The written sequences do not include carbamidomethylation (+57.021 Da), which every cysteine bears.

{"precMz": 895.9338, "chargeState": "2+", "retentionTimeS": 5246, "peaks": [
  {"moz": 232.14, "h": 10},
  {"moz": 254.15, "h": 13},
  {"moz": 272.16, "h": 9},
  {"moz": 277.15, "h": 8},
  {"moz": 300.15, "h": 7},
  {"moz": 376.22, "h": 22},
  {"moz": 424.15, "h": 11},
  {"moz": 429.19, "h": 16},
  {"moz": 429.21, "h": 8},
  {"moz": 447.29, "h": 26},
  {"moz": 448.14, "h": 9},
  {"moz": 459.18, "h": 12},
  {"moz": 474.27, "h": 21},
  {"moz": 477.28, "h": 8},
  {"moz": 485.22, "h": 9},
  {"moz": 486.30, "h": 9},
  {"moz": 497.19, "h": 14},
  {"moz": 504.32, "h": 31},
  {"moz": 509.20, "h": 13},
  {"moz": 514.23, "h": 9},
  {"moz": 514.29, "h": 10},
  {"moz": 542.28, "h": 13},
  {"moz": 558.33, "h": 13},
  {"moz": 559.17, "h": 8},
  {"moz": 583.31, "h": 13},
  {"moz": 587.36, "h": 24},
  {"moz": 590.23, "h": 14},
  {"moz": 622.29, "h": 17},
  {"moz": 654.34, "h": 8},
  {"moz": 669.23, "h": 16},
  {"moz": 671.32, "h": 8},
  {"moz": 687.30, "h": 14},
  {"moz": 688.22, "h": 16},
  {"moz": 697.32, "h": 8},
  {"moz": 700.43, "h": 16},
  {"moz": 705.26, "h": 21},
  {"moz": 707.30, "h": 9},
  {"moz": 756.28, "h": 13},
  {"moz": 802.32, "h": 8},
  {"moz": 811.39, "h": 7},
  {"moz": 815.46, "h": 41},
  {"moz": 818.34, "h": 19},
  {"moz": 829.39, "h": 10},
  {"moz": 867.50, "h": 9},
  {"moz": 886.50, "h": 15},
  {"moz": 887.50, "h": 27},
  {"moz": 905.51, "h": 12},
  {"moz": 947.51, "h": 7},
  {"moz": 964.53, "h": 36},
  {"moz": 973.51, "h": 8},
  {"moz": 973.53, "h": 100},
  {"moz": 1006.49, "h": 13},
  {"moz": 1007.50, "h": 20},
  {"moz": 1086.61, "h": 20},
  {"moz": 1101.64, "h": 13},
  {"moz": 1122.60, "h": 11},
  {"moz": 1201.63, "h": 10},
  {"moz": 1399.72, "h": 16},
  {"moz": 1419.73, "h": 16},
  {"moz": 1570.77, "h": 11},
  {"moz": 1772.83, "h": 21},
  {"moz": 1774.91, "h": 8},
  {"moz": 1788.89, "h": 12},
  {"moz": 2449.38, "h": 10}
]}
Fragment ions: {"y2": 232.14, "internal ISA-H2O": 254.15, "internal ISA": 272.16, "internal ADL": 300.15, "b5": 459.18, "y4": 474.27, "y5": 587.36, "b6": 590.23, "b7-NH3": 688.22, "y6": 700.43, "b7": 705.26, "y7": 815.46, "b8": 818.34, "y8": 886.50, "y9": 973.53, "y10": 1086.61, "y11": 1201.63, "y13": 1419.73}
Best candidate: GAENSMDISADLIELGR
Chance of being right: 99%
PTMs: none
Formula: C73H123N21O29S
Matched intensity: 39%
Measured neutral mass: 1789.853 Da
Order not shown by the fragments: G1-N4, E14-L15, G16-R17
Probable second peptide in the scan: YLVVTNPVNSTVPIFK [z=2] - b2 277.15, b3 376.22, y4 504.32, y8 905.51, y10 1101.64

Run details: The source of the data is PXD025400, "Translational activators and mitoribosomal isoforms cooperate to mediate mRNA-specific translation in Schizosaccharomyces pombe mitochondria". The sample is from Schizosaccharomyces pombe 927. The study identifies translational activators (Cbp7, Cbp8) and partners controlling Cytb and Cox1 synthesis in fission yeast mitochondria. cMyc-tagged Cbp7, Mrh5 and Ppr4 were immunoprecipitated from mitochondrial extracts, with an untagged wild type as control, and co-purifying proteins were identified by LC-MS/MS. For digestion, trypsin was used. Acquired on timsTOF Pro.